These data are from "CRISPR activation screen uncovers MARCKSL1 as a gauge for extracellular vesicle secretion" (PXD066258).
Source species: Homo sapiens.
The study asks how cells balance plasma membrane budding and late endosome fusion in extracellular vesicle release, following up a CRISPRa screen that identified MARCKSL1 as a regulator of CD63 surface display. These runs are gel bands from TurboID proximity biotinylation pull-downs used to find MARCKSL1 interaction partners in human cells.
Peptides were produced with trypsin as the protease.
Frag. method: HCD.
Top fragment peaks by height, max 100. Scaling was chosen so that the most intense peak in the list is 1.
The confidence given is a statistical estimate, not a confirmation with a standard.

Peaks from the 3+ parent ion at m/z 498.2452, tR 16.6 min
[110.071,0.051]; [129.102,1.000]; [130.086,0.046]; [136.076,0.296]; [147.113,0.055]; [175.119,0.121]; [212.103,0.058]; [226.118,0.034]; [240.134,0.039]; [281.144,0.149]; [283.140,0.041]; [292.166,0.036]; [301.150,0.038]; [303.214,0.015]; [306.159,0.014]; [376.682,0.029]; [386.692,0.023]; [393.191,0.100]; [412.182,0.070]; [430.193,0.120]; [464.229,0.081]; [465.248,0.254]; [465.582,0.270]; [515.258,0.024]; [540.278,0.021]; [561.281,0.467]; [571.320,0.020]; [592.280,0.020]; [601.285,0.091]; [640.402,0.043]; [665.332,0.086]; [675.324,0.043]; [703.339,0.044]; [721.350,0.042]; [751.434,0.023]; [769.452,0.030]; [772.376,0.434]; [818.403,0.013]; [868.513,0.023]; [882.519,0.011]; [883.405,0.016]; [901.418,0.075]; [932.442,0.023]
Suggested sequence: YKGDKEPNPASMR
Posterior probability: 0.99
Elemental formula: C63H101N19O21S
Cleavages seen: 10 of 12
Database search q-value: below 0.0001
Protein match: Ral GTPase-activating protein subunit beta (RALGAPB, Q86X10)
Position in protein: 882-894
Order not shown by the fragments: G3-K5
Ions assigned: 136.08 -> immonium Y; 175.12 -> y1; 212.10 -> int(PN); 281.14 -> y5²⁺; 283.14 -> int(NPA); 292.17 -> b2; 301.15 -> int(KGD); 306.16 -> y2; 386.69 -> y7²⁺; 393.19 -> y3; 430.19 -> int(GDKE); 464.23 -> y4; 515.26 -> b9²⁺; 561.28 -> y5; 592.28 -> y11-H2O²⁺; 601.29 -> y11²⁺; 665.33 -> y12²⁺; 675.32 -> y6; 703.34 -> b6-H2O; 721.35 -> b6; 772.38 -> y7; 818.40 -> b7; 883.41 -> y8-H2O; 901.42 -> y8; 932.44 -> b8